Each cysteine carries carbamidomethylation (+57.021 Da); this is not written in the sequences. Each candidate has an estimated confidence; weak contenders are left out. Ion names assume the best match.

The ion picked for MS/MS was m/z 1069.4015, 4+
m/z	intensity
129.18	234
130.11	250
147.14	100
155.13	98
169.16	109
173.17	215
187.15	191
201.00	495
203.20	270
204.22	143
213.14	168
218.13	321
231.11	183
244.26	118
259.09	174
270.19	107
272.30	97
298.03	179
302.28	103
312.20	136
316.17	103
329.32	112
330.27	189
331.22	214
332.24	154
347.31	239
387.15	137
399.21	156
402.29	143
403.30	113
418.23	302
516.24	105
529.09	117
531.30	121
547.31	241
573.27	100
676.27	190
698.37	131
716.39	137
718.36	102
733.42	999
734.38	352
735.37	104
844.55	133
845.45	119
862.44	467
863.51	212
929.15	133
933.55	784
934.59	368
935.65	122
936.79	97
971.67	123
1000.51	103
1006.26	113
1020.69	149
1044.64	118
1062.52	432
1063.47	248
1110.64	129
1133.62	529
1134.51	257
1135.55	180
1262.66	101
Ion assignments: -
Likeliest peptide: no reliable match

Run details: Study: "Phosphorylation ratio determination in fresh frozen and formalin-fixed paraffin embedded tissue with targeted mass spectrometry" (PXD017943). The analysed material came from Homo sapiens. Conditions of this sample: material: fresh frozen brain tissue; clinical group: normal brain. Mass spectrometer: Orbitrap Fusion Lumos. Fragment tolerance: 0.5 m/z.